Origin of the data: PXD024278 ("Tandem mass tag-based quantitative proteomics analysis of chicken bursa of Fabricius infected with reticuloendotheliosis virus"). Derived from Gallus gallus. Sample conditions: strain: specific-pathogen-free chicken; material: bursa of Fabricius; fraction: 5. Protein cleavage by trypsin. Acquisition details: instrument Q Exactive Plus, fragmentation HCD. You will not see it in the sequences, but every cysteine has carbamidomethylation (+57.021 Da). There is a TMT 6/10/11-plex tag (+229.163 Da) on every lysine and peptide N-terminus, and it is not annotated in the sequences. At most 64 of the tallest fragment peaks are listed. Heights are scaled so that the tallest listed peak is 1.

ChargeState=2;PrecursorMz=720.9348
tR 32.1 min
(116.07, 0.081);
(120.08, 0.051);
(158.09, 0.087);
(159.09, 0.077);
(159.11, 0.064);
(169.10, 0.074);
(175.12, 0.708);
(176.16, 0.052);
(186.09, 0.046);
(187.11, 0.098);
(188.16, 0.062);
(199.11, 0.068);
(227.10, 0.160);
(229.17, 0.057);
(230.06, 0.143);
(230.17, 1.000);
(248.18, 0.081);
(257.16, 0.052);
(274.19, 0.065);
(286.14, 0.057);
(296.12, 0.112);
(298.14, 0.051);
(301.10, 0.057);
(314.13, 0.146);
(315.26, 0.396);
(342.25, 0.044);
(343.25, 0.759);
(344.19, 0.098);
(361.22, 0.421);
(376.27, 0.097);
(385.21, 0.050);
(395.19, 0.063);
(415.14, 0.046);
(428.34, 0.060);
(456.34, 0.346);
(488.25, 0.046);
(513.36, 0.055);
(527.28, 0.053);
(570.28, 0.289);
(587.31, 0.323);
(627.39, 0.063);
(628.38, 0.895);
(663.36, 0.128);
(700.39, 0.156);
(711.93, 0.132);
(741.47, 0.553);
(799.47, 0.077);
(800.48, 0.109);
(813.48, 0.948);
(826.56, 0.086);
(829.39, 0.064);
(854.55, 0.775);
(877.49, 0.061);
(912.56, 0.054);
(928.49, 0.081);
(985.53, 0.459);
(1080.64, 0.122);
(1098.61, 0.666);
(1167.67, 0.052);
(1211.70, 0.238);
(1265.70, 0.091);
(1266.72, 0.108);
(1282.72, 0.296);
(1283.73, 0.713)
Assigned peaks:
175.12  y1+
274.19  y2+
361.22  y3+
587.31  y5+
700.39  y6+
813.48  y7+
985.53  y9+
1098.61  y10+
343.25  b1+
456.34  b2+
513.36  b3+
628.38  b4+
741.47  b5+
854.55  b6+
1080.64  b8+
1167.67  b9+
158.09  y1-NH3+
257.16  y2-NH3+
344.19  y3-NH3+
570.28  y5-NH3+
315.26  a1+
428.34  a2+
826.56  a6+
711.93  parent-H2O++
159.11  SV-CO internal
169.10  SV-H2O internal
187.11  SV internal
199.11  PE-CO internal
227.10  PE internal
286.14  LGD internal
296.12  PES-H2O internal
314.13  PES internal
230.17  whole tag
Candidates, best first:
1. LLGDLLPESVR - 99%
PTMs: only the fixed ones; Elemental formula: C62[13C]4H114N15[15N]O19; Error: -0.0 ppm; Bonds covered: 9 of 10; Order not fixed by the main ion series: P7-E8